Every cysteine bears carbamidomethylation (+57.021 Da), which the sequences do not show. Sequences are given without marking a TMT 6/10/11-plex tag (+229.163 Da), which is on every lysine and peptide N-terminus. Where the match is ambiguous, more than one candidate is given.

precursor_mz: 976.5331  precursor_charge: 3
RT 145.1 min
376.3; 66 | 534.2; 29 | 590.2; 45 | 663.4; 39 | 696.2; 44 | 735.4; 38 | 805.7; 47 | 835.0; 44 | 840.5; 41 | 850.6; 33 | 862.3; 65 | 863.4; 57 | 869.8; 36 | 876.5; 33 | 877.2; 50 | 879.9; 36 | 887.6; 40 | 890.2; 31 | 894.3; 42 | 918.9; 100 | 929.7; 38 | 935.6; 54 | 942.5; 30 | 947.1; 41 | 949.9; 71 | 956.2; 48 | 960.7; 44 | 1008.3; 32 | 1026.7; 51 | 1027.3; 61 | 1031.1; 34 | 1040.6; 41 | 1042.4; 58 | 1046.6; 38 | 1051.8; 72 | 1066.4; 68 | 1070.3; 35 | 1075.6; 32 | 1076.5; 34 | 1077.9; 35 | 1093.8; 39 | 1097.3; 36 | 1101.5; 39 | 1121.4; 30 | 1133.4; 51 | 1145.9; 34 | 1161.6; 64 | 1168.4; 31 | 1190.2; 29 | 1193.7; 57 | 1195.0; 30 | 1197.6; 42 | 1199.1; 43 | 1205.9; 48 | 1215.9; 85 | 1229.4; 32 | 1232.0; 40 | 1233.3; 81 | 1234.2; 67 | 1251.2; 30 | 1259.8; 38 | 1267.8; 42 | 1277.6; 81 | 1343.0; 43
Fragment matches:
| m/z | ion |
|---|---|
| 376.3 | y1 +K |
| 534.2 | y3 +AS |
| 663.4 | y4 +E |
| 1205.9 | y8 |
| 1093.8 | y16^2+ |
| 1026.7 | b7 |
| 805.7 | b12^2+ |
| 862.3 | b13^2+ +L |
| 918.9 | b14^2+ +L |
| 1040.6 | b16^2+ +NE |
| 1133.4 | b17^2+ +W |
| 1197.6 | b18^2+ +E |
| 1233.3 | b19^2+ +A |
| 942.5 | y14-H2O^2+ |
Candidate: STQVPHFLLEDLLLNEWEASK 98%
Modified residues: only the fixed ones
Elemental formula: C129[13C]8H213N29[15N]2O39
Theoretical neutral mass: 2926.5846 Da
Mass error: -2.4 ppm
Share of listed intensity explained: 25%
Cleavages seen: 10 of 20
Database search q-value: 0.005
From protein: ATP-dependent RNA helicase DHX29 (DHX29, Q7Z478)
Position in protein: 602-622
Organism: Homo sapiens

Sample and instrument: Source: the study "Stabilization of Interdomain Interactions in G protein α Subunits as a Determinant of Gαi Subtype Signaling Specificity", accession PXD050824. The sample derives from Homo sapiens. The proteins were cleaved with trypsin. Instrument used: Orbitrap Fusion. Fragmentation used: CID. Fragments were measured at unit resolution, so match them within 0.5 m/z.